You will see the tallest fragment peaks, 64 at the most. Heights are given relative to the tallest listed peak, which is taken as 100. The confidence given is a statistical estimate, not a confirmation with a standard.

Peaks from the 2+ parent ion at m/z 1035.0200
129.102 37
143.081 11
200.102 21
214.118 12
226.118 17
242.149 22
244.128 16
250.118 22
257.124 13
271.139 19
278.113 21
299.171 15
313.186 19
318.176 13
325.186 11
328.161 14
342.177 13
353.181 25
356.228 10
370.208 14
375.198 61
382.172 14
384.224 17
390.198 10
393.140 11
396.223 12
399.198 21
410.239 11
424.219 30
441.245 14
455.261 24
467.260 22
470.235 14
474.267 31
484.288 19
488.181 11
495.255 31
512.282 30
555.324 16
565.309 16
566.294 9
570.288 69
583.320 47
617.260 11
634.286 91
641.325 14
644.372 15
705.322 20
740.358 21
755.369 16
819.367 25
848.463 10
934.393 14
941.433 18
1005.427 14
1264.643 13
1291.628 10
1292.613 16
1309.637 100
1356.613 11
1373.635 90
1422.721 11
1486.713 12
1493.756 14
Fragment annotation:
ion	m/z
y3 +NEK	390.198
y5 +PM(ox)	634.286
y6 +A	705.322
y7 +N	819.367
y8 +D	934.393
y9 +A	1005.427
y13	1373.635
y14 +I	1486.713
b2 +AA	143.081
b3 +A	214.118
b4 +Q	342.177
b5 +G	399.198
b6 +I	512.282
b7 +A	583.320
y1-H2O	129.102
y5-CH4SO	570.288
y5-NH3	617.260
y6-CH4SO	641.325
y7-CH4SO	755.369
y9-CH4SO	941.433
y13-CH4SO	1309.637
y13-NH3	1356.613
y14-CH4SO	1422.721
y15-CH4SO	1493.756
b5-NH3	382.172
b6-NH3	495.255
b7-H2O	565.309
b7-NH3	566.294
a6	484.288
a7	555.324
GIA internal	242.149
AQG internal	257.124
AAQ internal	271.139
QGI internal	299.171
AAQG internal	328.161
AQGI internal	370.208
PM(ox)NE internal	488.181
Top candidate: AAAQGIAIPTAVADNAPM(ox)NEK
Posterior probability: 0.99
Other contenders: none in contention
Formula: C87H145N25O31S; Intensity explained: 65%; Bonds covered: 13 of 20; Organism: Prevotella intermedia; Measured neutral mass: 2068.025 Da; Stretches of unproven order: P9-V12, P17-M18, N19-K21

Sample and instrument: The sample was sourced from Prevotella intermedia ATCC 25611 = DSM 20706. Experimental condition: strain: ATCC 25611; medium: brain-heart infusion and tryptic soy broth with hemin, vitamin K and cysteine; time: 24 h growth. The sample was digested using trypsin. Acquisition was done on Orbitrap Fusion Lumos.